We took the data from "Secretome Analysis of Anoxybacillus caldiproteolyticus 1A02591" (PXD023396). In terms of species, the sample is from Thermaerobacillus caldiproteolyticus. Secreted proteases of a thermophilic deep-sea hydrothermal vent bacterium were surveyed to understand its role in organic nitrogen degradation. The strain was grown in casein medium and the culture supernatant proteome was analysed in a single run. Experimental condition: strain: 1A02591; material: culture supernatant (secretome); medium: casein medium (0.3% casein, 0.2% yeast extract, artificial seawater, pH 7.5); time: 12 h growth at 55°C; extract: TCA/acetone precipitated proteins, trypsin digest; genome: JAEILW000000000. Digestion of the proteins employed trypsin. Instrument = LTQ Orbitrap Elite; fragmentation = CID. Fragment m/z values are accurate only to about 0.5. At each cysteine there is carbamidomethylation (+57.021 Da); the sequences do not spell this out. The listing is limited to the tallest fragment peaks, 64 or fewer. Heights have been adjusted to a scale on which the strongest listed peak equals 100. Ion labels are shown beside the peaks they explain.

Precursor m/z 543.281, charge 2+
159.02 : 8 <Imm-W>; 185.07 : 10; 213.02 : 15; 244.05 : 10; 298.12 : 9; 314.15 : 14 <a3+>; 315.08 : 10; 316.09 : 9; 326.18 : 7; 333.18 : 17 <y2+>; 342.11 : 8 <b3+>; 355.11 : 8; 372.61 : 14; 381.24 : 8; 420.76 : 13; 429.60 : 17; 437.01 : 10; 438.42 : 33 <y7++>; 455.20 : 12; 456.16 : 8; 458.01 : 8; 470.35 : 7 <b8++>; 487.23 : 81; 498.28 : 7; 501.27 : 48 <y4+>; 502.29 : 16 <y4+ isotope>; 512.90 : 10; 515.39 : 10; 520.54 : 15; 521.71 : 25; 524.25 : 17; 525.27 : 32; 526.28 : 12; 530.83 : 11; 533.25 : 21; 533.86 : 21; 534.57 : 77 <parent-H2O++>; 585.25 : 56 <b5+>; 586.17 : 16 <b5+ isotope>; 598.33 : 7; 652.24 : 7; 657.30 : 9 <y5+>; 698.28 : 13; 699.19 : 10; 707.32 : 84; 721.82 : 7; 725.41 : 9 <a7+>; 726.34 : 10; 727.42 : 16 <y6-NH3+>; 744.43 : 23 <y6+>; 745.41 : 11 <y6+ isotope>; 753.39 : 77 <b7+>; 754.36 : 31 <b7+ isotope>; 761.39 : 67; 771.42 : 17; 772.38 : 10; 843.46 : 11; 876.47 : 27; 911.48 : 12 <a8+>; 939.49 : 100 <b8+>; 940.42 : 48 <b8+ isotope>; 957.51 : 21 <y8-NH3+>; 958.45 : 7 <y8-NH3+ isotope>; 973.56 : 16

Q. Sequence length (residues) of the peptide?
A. Number of residues: 9.

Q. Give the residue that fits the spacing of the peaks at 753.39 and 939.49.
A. Delta = 186.10; match: tryptophan (W) (residue mass 186.08).

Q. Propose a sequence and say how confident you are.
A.
#1 (-17.03)-QVMSRPAWK, probability 0.99

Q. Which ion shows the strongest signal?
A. The peak at m/z 939.49 is the ion b8+, which here means the first 8 residues (QVMSRPAW), charge 1+.

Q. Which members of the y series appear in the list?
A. y2, y4, y5, y6 and y7.